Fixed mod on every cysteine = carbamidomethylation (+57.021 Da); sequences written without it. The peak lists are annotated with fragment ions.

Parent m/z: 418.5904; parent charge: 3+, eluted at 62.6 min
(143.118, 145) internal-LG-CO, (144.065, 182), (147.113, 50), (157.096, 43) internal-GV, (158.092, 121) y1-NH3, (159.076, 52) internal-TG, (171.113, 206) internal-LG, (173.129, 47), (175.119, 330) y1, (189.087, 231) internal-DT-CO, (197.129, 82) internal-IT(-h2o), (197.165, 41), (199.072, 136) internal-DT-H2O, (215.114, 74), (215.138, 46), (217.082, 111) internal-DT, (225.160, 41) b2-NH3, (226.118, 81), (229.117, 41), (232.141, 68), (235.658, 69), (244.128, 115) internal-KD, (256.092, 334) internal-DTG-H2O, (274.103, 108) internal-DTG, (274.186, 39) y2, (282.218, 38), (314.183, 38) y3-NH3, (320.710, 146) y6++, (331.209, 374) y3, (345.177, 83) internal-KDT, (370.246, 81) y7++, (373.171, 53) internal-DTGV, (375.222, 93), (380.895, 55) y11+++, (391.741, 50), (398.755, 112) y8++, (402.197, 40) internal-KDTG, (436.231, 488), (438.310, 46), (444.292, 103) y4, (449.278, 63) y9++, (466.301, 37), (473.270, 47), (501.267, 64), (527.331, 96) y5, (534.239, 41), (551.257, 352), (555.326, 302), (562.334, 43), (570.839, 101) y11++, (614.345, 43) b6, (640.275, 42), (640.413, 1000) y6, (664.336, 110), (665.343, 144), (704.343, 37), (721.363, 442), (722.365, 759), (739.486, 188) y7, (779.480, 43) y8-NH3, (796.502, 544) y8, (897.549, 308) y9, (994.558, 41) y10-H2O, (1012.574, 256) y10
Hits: {"IKDTGVIT(-h2o)LGVR": 0.90}
Calculated mass: 1252.7503 Da
Matched intensity: 60%
Backbone bonds with an ion: 11 of 11
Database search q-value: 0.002
Protein: Glutamate and aspartate transporter subunit periplasmic-binding component of ABC superfamily (gltI, Q1LRE1)
Taxon: Cupriavidus metallidurans
Precursor neutral mass: 1252.749 Da
Order not shown by the fragments: none

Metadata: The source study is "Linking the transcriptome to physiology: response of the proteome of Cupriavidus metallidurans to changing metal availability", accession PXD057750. Sample source (organism): Cupriavidus metallidurans CH34. The sample: medium: Tris-buffered mineral salt medium with sodium gluconate. Cleavage enzyme: trypsin. Acquisition details: instrument Orbitrap Exploris 480, fragmentation HCD.